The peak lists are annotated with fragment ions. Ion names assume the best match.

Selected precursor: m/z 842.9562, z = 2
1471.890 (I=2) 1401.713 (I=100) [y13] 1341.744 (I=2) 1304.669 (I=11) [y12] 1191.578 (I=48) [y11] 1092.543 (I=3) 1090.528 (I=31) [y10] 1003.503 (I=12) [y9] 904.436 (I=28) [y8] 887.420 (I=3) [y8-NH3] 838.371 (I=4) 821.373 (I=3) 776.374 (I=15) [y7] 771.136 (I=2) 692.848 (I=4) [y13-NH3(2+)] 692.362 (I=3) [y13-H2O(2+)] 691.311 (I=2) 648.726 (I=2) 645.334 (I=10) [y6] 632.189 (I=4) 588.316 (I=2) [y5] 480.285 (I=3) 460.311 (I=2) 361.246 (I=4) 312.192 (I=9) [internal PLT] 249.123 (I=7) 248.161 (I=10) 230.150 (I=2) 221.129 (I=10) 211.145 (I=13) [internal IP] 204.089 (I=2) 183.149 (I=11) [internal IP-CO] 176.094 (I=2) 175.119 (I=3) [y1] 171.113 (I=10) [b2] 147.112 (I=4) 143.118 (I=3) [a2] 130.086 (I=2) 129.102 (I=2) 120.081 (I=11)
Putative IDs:
1) VAIPLTSVQMGNLGER	99%
Formula: C72H125N21O23S | Calculated monoisotopic mass: 1683.8978 Da | Mass error: +0.0 ppm | Backbone bonds with an ion: 11 of 15 | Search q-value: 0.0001 | Source protein: Vacuolar protein sorting-associated protein 16 homolog (LOC113505783, A0A7E5WW71) | Species: Trichoplusia ni | Measured neutral mass: 1683.898 Da | Order not shown by the fragments: V1-A2, N12-E15

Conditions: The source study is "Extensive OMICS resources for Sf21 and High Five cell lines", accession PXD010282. The study's record names Spodoptera frugiperda and Trichoplusia ni. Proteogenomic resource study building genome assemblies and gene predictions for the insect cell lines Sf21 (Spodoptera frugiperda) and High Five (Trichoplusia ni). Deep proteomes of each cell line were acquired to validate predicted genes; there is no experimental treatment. Experimental condition: strain: High Five; material: cells; extract: tryptic peptides, high pH reversed-phase prefractionated; method: MaxQuant Andromeda peak list, HCD FTMS. Digestion enzyme: trypsin. Peaks come from MaxQuant's processed lists, in which most multiply charged fragments are given as 1+.